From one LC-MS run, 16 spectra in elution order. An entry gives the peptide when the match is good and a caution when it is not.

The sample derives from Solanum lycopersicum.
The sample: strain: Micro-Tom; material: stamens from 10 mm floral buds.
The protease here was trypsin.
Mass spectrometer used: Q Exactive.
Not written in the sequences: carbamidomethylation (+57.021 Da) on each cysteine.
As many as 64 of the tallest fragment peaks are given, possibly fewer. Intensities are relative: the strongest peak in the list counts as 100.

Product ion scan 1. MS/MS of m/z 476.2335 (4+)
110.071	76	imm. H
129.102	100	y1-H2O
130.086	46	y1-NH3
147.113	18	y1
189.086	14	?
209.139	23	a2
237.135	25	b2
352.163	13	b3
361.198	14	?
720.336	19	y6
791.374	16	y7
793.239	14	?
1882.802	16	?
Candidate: HVDASKTEDKASEDELK 90%
PTMs: none
Formula: C78H128N22O33
Precursor error: +1.8 ppm
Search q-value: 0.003
Taxon: Solanum lycopersicum
Precursor neutral mass: 1900.905 Da
Order not shown by the fragments: H1-V2, A4-K10, S12-L16

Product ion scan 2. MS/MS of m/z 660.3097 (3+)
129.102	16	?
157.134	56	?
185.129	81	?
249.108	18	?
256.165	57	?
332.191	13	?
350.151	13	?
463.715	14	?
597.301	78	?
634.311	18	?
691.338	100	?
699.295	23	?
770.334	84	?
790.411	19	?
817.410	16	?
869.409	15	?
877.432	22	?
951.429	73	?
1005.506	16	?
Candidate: no confident match
Precursor neutral mass: 1977.907 Da

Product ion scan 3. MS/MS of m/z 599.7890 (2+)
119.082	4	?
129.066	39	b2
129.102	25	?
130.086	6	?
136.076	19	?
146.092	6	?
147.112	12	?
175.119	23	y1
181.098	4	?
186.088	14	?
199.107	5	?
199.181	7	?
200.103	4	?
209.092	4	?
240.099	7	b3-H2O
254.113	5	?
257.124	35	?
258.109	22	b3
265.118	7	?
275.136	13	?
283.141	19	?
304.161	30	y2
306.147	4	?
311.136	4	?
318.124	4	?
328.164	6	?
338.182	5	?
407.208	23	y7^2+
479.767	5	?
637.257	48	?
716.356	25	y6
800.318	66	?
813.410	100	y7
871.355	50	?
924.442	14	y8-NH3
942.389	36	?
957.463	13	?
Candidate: AGEQPPTVDER 95%
PTMs: none
Formula: C49H79N15O20
Precursor error: +0.7 ppm
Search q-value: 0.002
Taxon: Solanum lycopersicum
Precursor neutral mass: 1197.563 Da
Order not shown by the fragments: A1-G2, P6-D9

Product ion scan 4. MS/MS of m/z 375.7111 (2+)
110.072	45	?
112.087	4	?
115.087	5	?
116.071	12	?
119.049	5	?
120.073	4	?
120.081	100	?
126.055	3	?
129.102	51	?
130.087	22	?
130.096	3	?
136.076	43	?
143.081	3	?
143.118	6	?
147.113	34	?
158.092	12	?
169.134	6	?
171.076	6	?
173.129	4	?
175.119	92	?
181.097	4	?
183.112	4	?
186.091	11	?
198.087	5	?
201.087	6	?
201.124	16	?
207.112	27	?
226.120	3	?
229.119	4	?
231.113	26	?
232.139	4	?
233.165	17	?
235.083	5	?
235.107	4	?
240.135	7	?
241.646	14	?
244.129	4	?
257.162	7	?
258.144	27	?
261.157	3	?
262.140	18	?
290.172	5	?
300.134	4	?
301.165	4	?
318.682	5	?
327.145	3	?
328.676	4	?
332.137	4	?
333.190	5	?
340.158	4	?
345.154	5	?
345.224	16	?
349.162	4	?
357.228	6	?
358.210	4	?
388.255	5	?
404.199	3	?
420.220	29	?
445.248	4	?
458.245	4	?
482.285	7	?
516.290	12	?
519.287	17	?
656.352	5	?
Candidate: unknown
Precursor neutral mass: 749.408 Da

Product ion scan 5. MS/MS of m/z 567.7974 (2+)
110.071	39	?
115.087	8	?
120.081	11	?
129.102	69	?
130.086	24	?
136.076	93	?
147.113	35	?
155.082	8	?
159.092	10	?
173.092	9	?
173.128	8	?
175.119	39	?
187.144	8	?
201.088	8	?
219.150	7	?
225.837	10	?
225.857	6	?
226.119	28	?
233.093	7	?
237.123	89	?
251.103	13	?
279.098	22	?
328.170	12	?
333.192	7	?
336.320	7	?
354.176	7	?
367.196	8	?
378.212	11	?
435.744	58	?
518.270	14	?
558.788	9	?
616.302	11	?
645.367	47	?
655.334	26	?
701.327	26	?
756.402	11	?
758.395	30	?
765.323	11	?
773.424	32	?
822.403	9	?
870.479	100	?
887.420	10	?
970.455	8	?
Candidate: no peptide assigned
Precursor neutral mass: 1133.580 Da

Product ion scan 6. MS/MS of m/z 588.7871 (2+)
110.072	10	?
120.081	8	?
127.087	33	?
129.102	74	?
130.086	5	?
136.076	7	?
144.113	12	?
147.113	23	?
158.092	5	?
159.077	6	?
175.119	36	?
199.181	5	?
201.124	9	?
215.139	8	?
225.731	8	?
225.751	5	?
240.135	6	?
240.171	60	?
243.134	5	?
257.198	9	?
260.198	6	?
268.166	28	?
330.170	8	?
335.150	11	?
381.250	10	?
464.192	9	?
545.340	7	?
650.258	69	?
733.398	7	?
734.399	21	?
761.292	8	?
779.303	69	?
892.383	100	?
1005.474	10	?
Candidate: no reliable match
Precursor neutral mass: 1175.560 Da

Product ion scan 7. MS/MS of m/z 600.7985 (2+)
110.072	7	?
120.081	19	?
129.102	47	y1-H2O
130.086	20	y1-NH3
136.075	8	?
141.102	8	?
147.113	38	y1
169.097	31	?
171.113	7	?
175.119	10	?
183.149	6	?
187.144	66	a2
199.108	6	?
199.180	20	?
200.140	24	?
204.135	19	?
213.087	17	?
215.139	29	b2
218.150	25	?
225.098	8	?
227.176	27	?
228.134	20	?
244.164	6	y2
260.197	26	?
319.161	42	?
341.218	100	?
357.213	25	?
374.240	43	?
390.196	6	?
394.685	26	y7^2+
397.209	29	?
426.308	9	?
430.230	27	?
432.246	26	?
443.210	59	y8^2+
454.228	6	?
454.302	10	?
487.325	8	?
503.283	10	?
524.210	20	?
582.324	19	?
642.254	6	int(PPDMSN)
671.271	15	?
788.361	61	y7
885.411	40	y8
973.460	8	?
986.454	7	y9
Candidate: TLTPPDMSNPK 80%; or anything else 20%
Precursor neutral mass: 1199.582 Da

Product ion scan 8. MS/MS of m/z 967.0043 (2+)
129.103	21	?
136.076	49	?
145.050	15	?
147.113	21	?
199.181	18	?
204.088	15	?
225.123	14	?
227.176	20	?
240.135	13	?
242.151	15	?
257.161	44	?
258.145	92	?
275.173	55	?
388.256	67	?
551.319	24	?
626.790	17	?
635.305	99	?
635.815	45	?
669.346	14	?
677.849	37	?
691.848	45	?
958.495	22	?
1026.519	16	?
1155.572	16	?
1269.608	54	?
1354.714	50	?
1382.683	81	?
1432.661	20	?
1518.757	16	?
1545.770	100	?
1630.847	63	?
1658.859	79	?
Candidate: no reliable match
Precursor neutral mass: 1931.994 Da

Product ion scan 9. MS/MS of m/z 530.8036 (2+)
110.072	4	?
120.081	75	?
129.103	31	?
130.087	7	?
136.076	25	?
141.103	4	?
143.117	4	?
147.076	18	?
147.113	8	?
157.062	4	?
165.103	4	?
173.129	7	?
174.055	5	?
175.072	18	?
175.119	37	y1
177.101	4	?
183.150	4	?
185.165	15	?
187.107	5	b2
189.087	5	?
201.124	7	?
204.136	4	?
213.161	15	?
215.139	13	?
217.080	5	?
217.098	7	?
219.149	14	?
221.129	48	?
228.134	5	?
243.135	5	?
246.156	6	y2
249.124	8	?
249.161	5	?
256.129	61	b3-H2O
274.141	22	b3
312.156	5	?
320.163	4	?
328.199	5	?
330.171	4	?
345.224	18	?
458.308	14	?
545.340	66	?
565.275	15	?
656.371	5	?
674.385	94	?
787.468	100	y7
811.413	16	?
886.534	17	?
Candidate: VSSAARRSAR 35%; or anything else 65%
Precursor neutral mass: 1059.593 Da

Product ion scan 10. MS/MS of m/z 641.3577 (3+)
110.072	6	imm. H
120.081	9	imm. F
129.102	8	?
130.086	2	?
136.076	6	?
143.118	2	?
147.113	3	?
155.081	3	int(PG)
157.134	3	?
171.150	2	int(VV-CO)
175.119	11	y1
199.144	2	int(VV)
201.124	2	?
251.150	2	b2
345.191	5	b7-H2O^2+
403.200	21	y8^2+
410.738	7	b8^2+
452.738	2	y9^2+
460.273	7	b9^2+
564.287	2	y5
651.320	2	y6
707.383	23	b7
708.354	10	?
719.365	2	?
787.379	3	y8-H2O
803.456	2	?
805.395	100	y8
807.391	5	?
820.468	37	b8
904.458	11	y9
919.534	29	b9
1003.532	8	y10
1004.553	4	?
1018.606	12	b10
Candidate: HLLNATGIVVVPGSGFGQR 90%
PTMs: none
Formula: C86H140N26O24
Precursor error: -1.1 ppm
Precursor neutral mass: 1921.051 Da
Order not shown by the fragments: H1-L2, L3-G7, P12-G13, G15-Q18

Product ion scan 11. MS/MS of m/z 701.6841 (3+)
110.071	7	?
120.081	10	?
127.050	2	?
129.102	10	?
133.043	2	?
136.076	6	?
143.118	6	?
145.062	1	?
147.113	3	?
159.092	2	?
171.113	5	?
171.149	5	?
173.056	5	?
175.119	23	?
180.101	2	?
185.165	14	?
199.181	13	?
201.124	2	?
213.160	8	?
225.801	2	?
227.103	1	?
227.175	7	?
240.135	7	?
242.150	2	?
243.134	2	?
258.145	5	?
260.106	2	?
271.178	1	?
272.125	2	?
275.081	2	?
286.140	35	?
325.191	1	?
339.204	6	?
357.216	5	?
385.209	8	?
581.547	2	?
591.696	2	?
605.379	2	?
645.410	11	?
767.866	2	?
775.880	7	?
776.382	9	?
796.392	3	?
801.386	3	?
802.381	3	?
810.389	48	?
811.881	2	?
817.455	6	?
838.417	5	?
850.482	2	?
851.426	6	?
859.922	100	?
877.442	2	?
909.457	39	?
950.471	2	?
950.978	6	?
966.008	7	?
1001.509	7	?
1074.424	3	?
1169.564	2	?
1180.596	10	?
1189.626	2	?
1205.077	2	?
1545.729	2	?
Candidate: no reliable match
Precursor neutral mass: 2102.030 Da

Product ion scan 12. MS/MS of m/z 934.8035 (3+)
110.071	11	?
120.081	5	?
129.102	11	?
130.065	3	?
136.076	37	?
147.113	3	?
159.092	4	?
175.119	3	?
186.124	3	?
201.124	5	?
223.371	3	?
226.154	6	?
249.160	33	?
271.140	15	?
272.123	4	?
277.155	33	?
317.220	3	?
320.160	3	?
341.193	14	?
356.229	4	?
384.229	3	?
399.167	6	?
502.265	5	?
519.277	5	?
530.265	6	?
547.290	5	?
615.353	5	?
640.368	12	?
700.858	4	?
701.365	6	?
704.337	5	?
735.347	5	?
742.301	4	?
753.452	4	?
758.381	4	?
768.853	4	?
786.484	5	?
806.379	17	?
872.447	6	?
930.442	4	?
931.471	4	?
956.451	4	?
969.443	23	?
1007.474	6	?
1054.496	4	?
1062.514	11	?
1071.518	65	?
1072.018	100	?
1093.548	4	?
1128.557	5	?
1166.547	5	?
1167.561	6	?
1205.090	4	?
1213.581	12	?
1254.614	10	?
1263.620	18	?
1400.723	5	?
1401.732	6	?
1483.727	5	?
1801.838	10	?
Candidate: no peptide assigned
Precursor neutral mass: 2801.389 Da

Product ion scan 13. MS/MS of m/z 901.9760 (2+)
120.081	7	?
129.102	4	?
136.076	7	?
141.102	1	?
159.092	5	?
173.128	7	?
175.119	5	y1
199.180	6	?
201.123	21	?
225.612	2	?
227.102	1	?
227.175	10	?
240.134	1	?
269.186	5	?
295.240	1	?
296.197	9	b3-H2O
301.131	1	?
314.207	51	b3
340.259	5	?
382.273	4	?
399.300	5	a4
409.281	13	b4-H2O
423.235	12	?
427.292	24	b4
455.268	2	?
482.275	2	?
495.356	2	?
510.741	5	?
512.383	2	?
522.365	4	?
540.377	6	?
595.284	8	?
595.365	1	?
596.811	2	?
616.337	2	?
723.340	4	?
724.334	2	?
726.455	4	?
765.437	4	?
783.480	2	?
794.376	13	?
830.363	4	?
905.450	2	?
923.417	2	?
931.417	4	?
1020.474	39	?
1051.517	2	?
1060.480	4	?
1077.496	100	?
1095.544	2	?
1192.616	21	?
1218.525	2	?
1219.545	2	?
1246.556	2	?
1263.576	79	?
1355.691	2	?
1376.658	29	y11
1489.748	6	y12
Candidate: LTVIENRCTDAIEIR 25%; or anything else 75%
Precursor neutral mass: 1801.937 Da

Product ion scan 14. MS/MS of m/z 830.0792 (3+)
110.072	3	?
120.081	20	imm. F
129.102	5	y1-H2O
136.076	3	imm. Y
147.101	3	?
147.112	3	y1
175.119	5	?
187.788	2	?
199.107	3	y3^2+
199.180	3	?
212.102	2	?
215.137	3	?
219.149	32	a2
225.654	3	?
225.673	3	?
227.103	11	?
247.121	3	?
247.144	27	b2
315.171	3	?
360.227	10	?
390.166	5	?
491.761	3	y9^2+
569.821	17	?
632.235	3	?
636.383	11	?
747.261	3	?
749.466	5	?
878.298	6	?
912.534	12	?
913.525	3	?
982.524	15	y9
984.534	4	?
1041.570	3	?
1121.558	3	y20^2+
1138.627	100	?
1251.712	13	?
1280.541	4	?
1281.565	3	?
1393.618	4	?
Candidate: VFDVMPVRDSSSWNTLLSGYSK 45%; or RVFIMDNCDELIPEYLSFVK 20%; or anything else 35%
Another sequence also explains some of the peaks.
Precursor neutral mass: 2487.216 Da

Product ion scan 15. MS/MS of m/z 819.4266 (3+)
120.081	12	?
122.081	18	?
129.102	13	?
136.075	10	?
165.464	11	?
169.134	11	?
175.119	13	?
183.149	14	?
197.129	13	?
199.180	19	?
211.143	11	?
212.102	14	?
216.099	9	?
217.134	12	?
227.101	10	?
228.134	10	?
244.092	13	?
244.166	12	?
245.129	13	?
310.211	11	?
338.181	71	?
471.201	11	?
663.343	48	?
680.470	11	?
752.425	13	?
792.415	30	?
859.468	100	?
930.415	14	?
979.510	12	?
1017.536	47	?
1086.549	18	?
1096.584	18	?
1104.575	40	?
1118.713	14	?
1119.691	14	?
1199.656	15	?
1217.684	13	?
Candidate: none found
Precursor neutral mass: 2455.258 Da

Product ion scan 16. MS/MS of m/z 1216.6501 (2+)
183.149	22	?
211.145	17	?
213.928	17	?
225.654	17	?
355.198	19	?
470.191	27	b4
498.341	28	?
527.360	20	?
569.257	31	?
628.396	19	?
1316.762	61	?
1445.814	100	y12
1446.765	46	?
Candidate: EQPDIAFSVQTLSQFLQQPKK 55%; or PISGIGSFDLPSYDIEITPLLGK 15%; or anything else 30%
Another sequence also explains some of the peaks.
Precursor neutral mass: 2431.286 Da